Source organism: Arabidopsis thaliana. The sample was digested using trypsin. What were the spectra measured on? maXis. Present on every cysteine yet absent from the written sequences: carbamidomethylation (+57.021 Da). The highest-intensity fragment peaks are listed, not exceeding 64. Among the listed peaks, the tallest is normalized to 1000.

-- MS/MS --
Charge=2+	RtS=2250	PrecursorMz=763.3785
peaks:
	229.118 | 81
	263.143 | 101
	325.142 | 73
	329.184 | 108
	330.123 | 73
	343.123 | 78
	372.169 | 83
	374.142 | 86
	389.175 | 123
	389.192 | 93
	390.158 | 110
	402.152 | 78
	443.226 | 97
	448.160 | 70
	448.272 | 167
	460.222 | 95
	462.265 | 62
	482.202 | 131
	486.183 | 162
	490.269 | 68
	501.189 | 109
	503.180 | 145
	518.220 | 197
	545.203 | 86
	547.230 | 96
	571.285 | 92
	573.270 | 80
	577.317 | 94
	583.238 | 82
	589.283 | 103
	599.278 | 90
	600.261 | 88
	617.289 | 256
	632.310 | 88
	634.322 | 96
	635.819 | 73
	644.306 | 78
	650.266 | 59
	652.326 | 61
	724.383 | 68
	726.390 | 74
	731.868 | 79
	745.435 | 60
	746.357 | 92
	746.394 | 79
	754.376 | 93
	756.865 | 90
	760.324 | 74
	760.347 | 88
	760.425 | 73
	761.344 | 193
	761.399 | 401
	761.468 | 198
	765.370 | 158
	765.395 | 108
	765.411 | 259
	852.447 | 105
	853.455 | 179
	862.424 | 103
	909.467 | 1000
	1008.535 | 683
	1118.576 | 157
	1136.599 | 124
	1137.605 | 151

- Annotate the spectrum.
  internal TQV 329.184
b4 390.158
internal NTQV 443.226
y4 448.272
b5-NH3 501.189
b5 518.220
y5 577.317
b6-H2O 599.278
b6-NH3 600.261
b6 617.289
y6 724.383
parent-H2O^2 754.376
y8 852.447
y9 909.467
y10 1008.535
y11-H2O 1118.576
y11 1136.599
y11+i 1137.605

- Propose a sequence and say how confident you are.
  SSNTQVGGAFESLTK
Posterior probability: 0.99
Runners-up: n/a

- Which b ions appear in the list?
  b4, b5 and b6.

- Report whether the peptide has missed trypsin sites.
  No missed cleavages.